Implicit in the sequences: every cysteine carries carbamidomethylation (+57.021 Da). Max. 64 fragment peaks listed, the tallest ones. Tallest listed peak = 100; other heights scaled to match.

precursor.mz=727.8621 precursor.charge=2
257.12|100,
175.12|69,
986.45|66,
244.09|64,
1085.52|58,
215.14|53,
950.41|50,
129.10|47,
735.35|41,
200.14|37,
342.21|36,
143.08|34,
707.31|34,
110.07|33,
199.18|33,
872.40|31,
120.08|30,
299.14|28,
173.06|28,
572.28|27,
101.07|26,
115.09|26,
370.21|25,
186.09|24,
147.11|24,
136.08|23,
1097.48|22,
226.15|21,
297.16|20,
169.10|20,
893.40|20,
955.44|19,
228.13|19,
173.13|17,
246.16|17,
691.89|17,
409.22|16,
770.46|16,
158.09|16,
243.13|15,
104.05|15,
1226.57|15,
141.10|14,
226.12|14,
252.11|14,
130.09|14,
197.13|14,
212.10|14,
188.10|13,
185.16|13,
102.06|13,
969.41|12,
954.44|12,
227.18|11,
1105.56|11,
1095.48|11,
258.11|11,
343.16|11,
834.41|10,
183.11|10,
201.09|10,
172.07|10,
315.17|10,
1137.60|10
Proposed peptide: AANIVNHYYSFR
Match confidence: 99%
Alternative assignments: none
Modifications: none
Chemical formula: C67H95N19O18
Calculated mass: 1453.7102 Da
Bond coverage: 9 of 11
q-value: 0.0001
Protein's organism: Neurospora crassa
Order taken from the database: S10-F11
Peak identities:
ion	m/z
b3	257.12
y1	175.12
y7	986.45
y8	1085.52
y5	735.35
a4	342.21
b2	143.08
imm. H	110.07
y6	872.40
imm. F	120.08
y4	572.28
a2	115.09
b4	370.21
imm. Y	136.08
y3	409.22
y1-NH3	158.09

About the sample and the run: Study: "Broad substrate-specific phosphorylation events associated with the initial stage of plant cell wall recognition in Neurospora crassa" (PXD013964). The sample comes from Neurospora crassa. The sample: strain: FGSC 2489; genotype: wild type; medium: Vogel's salts, pre-grown on 2% sucrose; treatment: glucomannodextrins; dose: 2 mM; time: 2 minute. Proteins were proteolysed with trypsin. Mass spectrometer used: Q Exactive.